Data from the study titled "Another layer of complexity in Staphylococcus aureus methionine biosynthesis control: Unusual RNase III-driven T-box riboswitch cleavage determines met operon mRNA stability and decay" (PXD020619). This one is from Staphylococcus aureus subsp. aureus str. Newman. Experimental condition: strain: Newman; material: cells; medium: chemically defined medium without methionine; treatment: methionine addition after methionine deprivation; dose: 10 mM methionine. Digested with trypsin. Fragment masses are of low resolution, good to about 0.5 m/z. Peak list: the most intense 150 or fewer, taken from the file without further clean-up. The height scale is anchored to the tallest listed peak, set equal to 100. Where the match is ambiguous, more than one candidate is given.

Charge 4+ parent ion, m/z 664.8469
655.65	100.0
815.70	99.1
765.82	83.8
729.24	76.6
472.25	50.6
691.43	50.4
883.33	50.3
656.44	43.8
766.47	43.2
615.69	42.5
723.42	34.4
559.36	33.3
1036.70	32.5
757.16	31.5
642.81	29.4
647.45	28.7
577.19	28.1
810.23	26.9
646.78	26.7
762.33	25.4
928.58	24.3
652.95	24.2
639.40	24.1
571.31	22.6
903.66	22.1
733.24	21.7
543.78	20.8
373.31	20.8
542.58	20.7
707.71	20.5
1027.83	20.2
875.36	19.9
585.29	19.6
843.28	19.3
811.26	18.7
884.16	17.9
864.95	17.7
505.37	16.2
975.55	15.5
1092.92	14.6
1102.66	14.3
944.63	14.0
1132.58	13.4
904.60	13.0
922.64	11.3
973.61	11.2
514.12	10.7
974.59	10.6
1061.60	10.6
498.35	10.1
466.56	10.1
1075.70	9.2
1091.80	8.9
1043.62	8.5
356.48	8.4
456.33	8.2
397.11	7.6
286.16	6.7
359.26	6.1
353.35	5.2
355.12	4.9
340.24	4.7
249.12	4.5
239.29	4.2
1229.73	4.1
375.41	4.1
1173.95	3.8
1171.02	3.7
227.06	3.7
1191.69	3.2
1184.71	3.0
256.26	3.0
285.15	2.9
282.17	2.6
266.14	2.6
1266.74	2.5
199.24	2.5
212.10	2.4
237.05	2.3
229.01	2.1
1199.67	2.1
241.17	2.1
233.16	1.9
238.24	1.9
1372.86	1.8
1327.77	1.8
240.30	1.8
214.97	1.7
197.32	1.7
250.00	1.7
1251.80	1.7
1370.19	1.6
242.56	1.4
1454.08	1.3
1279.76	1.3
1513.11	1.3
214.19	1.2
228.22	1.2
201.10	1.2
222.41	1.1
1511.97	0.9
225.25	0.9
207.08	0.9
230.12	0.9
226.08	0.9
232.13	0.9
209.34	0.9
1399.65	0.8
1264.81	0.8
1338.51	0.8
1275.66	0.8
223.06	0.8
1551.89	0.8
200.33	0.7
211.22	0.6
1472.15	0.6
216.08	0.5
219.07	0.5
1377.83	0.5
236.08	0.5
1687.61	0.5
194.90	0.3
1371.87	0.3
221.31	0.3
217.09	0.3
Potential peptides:
  K[Label:13C(6)15N(2)]DLSNAGAHVVDESVVVDNNIVTSR[Label:13C(6)15N(4)] (confidence 70%)
Neutral mass: 2655.358 Da
Peak identities: 815.70 b16²⁺, 765.82 b15²⁺, 729.24 b21³⁺, 472.25 y4, 691.43 b20³⁺, 615.69 b18³⁺, 1036.70 b20²⁺, 757.16 b15-H2O²⁺, 577.19 b17³⁺, 762.33 b22³⁺, 928.58 y8, 373.31 y3, 707.71 b14-H2O²⁺, 1027.83 b20-H2O²⁺ or y9, 585.29 y5, 864.95 b17²⁺, 922.64 b18²⁺, 227.06 b4²⁺, 237.05 y4²⁺